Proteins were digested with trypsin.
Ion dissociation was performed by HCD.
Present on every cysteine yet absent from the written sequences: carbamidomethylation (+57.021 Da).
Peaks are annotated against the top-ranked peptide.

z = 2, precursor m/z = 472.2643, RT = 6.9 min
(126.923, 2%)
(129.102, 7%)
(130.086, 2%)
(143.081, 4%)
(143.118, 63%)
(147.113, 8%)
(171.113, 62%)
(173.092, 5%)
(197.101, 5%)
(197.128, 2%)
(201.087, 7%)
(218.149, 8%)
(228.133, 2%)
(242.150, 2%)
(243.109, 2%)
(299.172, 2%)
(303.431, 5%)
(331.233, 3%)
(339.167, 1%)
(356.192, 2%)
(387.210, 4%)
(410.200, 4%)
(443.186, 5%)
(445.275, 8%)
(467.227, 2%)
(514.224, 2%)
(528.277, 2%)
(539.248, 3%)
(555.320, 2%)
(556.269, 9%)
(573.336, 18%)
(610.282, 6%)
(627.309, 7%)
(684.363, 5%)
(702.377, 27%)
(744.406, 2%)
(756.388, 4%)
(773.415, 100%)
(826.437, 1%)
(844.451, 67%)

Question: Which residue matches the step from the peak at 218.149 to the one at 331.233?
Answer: Between the peaks lies a gap of 113.084, matching leucine or isoleucine (L/I), for which the residue mass is 113.084.

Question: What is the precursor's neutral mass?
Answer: Using (m/z − 1.00728) × 2, the mass is 942.514 Da.

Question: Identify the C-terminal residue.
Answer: K (lysine).

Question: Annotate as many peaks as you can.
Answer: y1 = 147.113, y2 = 218.149, y3 = 331.233, y4 = 445.275, y5 = 573.336, y6 = 702.377, y7 = 773.415, y7^2 = 387.210, y8 = 844.451, b2 = 171.113, b3 = 242.150, y1-H2O = 129.102, y1-NH3 = 130.086, y6-H2O = 684.363, y7-NH3 = 756.388, y8-H2O = 826.437, a2 = 143.118, AA internal = 143.081, AE-CO internal = 173.092, AE internal = 201.087, NL internal = 228.133, QN internal = 243.109, NLA internal = 299.172, QNL internal = 356.192, AEQN internal = 443.186

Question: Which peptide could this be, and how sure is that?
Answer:
1) VAAEQNLAK (prob. 99%)

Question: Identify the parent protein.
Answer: Histidine triad nucleotide-binding protein 1 (HINT1, A0A2B4SJP6), residues 73 to 81.

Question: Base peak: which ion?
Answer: You are looking at y7 at m/z 773.415, which corresponds to the last 7 residues (AEQNLAK), charge 1+.

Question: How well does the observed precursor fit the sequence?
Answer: We calculate m/z 472.2640, so the error is +0.6 ppm.